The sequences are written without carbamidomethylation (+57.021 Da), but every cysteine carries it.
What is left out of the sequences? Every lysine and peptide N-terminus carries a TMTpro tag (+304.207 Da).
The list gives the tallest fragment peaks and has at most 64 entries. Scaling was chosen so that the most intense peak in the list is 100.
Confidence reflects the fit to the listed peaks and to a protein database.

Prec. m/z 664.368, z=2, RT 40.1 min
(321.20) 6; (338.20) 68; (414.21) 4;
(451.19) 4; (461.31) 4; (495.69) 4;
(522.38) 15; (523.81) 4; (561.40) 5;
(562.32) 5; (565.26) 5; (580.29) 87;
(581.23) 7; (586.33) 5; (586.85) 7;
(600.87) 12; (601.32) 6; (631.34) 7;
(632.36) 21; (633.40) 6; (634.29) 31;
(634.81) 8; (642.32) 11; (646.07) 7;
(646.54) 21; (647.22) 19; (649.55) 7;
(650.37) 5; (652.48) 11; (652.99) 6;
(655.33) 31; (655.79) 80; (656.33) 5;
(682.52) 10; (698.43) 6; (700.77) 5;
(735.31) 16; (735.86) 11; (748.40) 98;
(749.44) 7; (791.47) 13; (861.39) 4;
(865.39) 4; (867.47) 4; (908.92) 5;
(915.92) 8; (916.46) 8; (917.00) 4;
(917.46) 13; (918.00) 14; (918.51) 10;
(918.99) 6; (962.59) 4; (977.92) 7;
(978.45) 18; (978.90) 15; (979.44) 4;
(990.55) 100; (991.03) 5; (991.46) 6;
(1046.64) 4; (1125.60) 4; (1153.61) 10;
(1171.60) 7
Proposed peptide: RTADIEYR
Probability: 0.99
Modified residues: only the fixed ones
Theoretical neutral mass: 1326.7217 Da
Intensity explained: 51%
Protein match: Glycine--tRNA ligase (glyQS, A0ABY3WQY6)
Residues the ladder does not order: T2-A3
Fragment annotation:
ion	m/z
y2-NH3+	321.20
y2+	338.20
b1+	461.31
y4+	580.29
y4+ iso1	581.23
b3+	633.40
precursor-H2O++	655.79
b4+	748.40
b5+	861.39
y7+	867.47
a6+	962.59
b6+	990.55
a7+	1125.60
b7+	1153.61

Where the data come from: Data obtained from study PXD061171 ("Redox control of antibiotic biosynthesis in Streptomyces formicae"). Species of origin: Streptomyces formicae. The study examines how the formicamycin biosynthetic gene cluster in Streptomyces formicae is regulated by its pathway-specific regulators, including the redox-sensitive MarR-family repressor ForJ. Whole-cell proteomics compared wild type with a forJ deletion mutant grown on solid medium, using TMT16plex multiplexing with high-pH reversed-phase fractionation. Conditions of this sample: material: whole-cell biomass; medium: SFM agar; time: 5 days growth. Digestion was done with trypsin. How were the spectra acquired? On Orbitrap Eclipse, using CID. Low-resolution MS/MS; allow 0.5 m/z on fragment masses.